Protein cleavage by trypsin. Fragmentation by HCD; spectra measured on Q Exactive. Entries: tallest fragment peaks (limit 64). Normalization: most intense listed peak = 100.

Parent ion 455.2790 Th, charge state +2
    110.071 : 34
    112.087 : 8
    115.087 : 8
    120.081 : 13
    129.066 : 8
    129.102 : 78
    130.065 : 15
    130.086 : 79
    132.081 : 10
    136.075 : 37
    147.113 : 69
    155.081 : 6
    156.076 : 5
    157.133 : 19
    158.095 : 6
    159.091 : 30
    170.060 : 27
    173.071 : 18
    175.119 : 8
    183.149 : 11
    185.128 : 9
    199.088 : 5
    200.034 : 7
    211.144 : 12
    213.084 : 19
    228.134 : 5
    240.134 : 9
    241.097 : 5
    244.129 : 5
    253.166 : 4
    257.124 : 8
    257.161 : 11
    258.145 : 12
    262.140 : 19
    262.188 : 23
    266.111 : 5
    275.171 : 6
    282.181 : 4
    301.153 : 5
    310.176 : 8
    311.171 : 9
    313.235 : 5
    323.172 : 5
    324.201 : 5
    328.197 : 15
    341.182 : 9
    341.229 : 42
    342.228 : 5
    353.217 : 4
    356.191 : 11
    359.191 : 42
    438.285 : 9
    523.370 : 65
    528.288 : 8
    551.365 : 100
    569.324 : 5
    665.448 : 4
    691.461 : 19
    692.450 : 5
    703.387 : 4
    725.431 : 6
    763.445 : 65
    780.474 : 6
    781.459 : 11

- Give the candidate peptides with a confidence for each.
  1. ALRPLPDK: firm

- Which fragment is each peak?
  112.09 = Imm-R-NH3 | 129.10 = y1-H2O | 130.09 = y1-NH3 | 147.11 = y1 | 157.13 = a2 | 183.15 = internal-PL-CO | 185.13 = b2 | 211.14 = internal-PL | 213.08 = internal-PD | 244.13 = y2-H2O | 262.14 = y2 | 313.24 = a3 | 324.20 = b3-NH3 | 341.18 = y3-H2O | 341.23 = b3 | 359.19 = y3 | 438.29 = b4 | 523.37 = a5 | 551.37 = b5 | 569.32 = y5 | 725.43 = y6 | 763.45 = b7

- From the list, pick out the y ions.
  y1, y2, y3, y5 and y6.

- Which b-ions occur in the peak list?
  b2, b3, b4, b5 and b7.

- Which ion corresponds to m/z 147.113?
  m/z 147.113 is assigned as y1, that is, the last residue (K), charge 1+.